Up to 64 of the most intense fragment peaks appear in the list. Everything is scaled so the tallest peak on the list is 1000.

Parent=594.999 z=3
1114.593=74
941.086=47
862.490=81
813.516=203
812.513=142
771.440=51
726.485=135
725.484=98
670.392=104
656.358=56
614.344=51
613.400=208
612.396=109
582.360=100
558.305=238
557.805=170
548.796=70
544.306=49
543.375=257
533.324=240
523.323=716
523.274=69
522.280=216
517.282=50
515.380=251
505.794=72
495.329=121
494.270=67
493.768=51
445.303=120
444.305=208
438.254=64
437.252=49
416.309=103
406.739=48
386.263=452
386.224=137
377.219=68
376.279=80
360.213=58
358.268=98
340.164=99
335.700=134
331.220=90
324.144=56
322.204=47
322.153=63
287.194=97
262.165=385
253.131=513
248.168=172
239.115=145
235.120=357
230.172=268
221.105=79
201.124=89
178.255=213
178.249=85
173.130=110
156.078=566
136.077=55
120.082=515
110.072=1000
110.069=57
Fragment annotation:
- b1, 287.194
- b2, 386.263
- b3, 523.323
- b3(2+), 262.165
- b4, 670.392
- b4(2+), 335.700
- b5, 771.440
- b5(2+), 386.224
- b7(2+), 493.768
- b8(2+), 522.280
- b9, 1114.593
- b9(2+), 557.805
- b10(2+), 614.344
- y4-18, 437.252
- b5-18(2+), 377.219
- b9-18(2+), 548.796
- b11-17(2+), 656.358
- a2, 358.268
- a3, 495.329
- int TV-28, 173.130
- int TV, 201.124
- int TH-18, 221.105
- int TH, 239.115
- int THT-18, 322.153
- int THT, 340.164
- immonium H, 110.072
- immonium F, 120.082
- tag ion, 230.172
Plausible peptides:
#1 (+229.16)-GVHFTSQGALTHTVV | 0.99
Modified residues: a TMT 6/10/11-plex tag on the N-terminus | Formula: C77[13C]4H128N21[15N]O23 | Calculated mass: 1781.9627 Da | Backbone bonds with an ion: 9 of 14 | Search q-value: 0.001 | Protein match: Fructose-1,6-bisphosphatase (Dhaf_4837, B8FZ80) | Protein's organism: Desulfitobacterium hafniense | Order not shown by the fragments: S6-Q7, T11-V15

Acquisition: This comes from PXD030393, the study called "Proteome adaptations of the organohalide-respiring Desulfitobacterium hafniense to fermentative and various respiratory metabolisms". Sample organism: Desulfitobacterium hafniense DCB-2. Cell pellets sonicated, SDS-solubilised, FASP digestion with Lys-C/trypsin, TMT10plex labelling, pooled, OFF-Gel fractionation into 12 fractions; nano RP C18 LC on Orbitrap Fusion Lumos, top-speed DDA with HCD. Sample conditions: strain: DCB-2; material: cells; extract: OFF-Gel peptide fraction; fraction: 10. The protease used was trypsin. Peptides were fragmented with HCD and the spectra were recorded on Orbitrap Fusion Lumos.